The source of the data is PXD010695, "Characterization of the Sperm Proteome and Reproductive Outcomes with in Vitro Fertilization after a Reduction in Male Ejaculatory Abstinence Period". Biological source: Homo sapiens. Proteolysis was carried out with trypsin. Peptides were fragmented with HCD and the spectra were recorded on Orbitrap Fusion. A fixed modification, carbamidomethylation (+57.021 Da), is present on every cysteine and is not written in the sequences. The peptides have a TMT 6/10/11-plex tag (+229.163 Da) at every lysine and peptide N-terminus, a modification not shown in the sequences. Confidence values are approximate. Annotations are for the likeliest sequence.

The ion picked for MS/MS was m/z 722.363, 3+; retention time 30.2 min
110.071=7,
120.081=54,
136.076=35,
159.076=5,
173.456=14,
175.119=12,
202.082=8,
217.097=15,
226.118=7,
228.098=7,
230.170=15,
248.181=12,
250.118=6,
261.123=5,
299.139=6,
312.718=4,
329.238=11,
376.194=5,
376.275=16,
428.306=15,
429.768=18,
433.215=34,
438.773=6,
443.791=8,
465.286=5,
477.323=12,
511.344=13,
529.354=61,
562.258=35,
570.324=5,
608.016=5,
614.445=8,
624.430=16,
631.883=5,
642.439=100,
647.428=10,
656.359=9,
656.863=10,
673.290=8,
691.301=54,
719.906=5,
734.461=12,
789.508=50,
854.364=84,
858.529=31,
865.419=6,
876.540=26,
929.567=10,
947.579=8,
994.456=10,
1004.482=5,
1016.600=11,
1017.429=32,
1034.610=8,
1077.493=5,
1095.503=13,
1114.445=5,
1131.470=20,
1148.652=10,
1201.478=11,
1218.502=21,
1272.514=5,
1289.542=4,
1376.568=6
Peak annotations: 175.119 [y1], 376.194 [y3], 433.215 [y4], 562.258 [y5], 691.301 [y6], 854.364 [y7], 1017.429 [y8], 1131.470 [y9], 1218.502 [y10], 1289.542 [y11], 1376.568 [y12], 329.238 [b1], 428.306 [b2], 529.354 [b3], 642.439 [b4], 789.508 [b5], 876.540 [b6], 947.579 [b7], 1034.610 [b8], 1148.652 [b9], 673.290 [y6-18], 1114.445 [y9-17], 1201.478 [y10-17], 1272.514 [y11-17], 511.344 [b3-18], 624.430 [b4-18], 858.529 [b6-18], 929.567 [b7-18], 1016.600 [b8-18], 614.445 [a4], 159.076 [internal SA], 202.082 [internal SN], 120.081 [immonium F], 136.076 [immonium Y], 230.170 [whole tag]
Proposed peptides:
  VVTIFSASNYYEEGSNR	0.99
PTMs: only the fixed ones
Molecular formula: C93[13C]4H146N23[15N]O32
Theoretical neutral mass: 2164.0640 Da
Matched intensity: 77%
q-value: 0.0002
Source protein: Serine/threonine-protein phosphatase with EF-hands 1 (PPEF1, O14829)
Taxon: Homo sapiens
Observed mass: 2164.067 Da
Order not fixed by the main ion series: S15-N16